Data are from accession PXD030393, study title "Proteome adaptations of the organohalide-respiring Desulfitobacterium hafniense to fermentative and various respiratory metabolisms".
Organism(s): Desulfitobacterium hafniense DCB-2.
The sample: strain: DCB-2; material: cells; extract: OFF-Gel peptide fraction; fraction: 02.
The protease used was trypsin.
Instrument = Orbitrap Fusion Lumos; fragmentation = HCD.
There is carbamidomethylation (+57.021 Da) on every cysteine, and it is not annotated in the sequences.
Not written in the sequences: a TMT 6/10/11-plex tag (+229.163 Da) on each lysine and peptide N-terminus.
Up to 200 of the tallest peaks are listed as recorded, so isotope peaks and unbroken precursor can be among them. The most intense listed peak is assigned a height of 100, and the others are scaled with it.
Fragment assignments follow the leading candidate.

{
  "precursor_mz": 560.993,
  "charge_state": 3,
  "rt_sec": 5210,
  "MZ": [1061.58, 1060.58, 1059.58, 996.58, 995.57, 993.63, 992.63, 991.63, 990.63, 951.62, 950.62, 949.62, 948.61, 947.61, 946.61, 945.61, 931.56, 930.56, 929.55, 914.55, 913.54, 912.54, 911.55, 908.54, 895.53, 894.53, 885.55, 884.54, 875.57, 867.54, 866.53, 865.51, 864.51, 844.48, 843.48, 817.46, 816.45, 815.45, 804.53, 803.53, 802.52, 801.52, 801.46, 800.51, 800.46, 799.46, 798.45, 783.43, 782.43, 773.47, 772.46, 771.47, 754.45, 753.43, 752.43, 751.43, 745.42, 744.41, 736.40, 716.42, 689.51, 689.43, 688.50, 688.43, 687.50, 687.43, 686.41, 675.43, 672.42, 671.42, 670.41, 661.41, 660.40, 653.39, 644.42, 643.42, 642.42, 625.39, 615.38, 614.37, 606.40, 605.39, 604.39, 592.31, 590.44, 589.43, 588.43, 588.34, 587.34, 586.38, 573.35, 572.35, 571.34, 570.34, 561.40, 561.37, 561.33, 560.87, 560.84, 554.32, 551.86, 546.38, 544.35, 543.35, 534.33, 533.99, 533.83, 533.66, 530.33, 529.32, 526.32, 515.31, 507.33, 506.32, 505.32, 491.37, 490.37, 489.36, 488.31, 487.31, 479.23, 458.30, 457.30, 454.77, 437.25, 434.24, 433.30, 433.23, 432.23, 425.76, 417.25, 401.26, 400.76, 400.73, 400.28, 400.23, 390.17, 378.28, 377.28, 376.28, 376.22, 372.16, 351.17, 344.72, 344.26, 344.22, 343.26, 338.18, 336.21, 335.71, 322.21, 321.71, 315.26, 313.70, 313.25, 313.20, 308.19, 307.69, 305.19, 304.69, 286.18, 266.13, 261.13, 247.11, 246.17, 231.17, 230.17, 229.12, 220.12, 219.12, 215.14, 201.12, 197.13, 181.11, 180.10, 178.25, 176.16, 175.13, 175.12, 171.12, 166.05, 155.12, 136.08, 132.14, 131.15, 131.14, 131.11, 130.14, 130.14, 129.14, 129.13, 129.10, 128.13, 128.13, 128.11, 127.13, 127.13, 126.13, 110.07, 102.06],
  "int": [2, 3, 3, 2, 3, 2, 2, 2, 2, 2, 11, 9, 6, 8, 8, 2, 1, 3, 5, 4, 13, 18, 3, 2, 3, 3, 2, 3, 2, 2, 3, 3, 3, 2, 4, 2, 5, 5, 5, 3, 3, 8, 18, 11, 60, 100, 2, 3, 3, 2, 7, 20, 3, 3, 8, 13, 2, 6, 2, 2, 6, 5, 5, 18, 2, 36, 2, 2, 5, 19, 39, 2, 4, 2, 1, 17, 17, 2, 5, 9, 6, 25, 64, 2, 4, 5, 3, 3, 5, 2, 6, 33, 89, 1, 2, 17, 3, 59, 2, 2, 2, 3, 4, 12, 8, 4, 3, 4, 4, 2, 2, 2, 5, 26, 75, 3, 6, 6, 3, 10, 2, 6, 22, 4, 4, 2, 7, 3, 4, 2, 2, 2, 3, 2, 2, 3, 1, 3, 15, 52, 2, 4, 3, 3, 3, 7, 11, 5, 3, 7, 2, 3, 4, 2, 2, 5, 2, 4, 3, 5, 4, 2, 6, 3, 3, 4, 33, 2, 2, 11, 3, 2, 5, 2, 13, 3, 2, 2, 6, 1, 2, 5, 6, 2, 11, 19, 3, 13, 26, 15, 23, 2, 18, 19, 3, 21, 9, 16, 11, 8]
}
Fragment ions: 376.28 y1, 230.17 whole tag, 130.14 reporter ion, 129.13 reporter ion, 127.13 reporter ion, 131.14 reporter ion, 128.13 reporter ion, 128.13 reporter ion, 126.13 reporter ion, 129.14 reporter ion, 377.28 y1 isotope, 130.14 reporter ion, 131.15 reporter ion, 343.26 b1, 127.13 reporter ion, 102.06 imm(E), 433.30 y2, 744.41 b5, 136.08 imm(Y), 315.26 a1, 231.17 whole tag isotope, 843.48 b6, 546.38 y3, 378.28 y1 2nd isotope, 344.26 b1 isotope, 716.42 a5, 745.42 b5 isotope, 844.48 b6 isotope, 529.32 b3, 675.43 y4, 400.28 b2, 132.14 reporter ion isotope
Possible sequences:
- LGESQVYELGK | 75%